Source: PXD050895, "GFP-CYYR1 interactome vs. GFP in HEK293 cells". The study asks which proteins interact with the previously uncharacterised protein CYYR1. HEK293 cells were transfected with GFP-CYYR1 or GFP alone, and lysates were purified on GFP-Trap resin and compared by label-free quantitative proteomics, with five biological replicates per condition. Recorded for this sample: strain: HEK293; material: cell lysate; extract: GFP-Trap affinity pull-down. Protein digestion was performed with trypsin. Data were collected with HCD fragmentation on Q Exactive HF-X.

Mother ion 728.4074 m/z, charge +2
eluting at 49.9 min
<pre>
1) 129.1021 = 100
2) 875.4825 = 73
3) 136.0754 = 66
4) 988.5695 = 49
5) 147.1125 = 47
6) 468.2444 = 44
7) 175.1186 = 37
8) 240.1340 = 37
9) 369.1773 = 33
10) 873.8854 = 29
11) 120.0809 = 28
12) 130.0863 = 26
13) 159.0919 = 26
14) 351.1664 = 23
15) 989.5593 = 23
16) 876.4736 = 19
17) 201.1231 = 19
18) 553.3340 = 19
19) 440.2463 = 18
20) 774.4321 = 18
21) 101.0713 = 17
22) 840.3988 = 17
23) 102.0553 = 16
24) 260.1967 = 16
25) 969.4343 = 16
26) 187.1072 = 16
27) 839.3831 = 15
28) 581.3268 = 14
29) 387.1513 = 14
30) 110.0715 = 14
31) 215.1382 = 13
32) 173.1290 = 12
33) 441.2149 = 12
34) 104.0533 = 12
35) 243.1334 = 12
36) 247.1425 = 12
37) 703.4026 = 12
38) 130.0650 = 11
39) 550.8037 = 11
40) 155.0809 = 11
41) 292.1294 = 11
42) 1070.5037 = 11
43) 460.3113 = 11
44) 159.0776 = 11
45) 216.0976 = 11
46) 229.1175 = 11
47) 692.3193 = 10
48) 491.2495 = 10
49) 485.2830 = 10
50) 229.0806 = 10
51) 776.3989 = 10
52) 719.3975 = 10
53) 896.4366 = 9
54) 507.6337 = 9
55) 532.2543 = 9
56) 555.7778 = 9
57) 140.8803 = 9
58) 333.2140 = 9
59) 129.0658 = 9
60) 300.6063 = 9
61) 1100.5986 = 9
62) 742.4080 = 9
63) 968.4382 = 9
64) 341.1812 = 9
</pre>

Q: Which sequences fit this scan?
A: (-17.03)-QKEVITAQDTVIK - almost certain

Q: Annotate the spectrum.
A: Q immonium (101.0713), E immonium (102.0553), y1-H2O (129.1021), y1-NH3 (130.0863), y1 (147.1125), b2 (240.1340), y2 (260.1967), a3 (341.1812), b3-H2O (351.1664), b3 (369.1773), a4 (440.2463), y4 (460.3113), b4 (468.2444), a5 (553.3340), b5 (581.3268), y6 (703.4026), precursor-H2O(2+) (719.3975), y7 (774.4321), y8 (875.4825), y9 (988.5695)

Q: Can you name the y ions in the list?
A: y1, y2, y4, y6, y7, y8 and y9.